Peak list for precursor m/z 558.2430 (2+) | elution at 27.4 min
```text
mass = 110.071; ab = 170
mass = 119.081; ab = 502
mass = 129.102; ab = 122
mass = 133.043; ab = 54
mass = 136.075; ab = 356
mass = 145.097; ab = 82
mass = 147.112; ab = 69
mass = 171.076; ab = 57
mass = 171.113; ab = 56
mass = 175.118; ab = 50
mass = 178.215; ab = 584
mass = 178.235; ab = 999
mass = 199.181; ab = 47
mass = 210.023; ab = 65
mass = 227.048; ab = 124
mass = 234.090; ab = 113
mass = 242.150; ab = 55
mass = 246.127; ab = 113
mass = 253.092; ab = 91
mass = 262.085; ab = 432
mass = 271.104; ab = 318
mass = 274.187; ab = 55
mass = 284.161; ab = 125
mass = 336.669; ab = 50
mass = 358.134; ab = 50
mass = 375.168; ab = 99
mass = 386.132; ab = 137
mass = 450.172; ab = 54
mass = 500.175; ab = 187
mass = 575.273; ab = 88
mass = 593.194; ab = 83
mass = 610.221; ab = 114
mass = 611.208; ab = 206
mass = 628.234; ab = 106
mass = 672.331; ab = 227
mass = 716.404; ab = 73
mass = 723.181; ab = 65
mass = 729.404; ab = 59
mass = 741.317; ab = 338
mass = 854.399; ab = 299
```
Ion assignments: 271.104 = y2 +HD, 386.132 = y3 +D, 500.175 = y4 +N, 628.234 = y5 +Q, 741.317 = y6 +L, 854.399 = y7 +L, 262.085 = b2 +TC[Carbamidomethyl], 375.168 = b3 +L, 253.092 = y2-18, 610.221 = y5-18, 611.208 = y5-17, 234.090 = a2, 358.134 = int(QND), 110.071 = imm H, 133.043 = imm C(cam)
Best candidate: TC[Carbamidomethyl]LLQNDHD (99%)
Mods: carbamidomethylation on C2 | Chemical formula: C44H70N14O18S | Error: +0.1 ppm | Share of listed intensity explained: 39% | Bond coverage: 6 of 8 | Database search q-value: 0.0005 | Cleavage: one end was not made by the enzyme

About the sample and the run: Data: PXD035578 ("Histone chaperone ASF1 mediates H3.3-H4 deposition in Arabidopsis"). The sample derives from Arabidopsis thaliana. The study asks whether the Arabidopsis histone chaperone ASF1 works with the HIRA (H3.3) or CAF-1 (H3.1) deposition pathway. Immunoprecipitation-mass spectrometry of tagged ASF1A and ASF1B from inflorescences identified interacting proteins, alongside genetic, chromatin and transcriptomic analyses of asf1 mutants. Protease used: trypsin. Precursors were fragmented using HCD.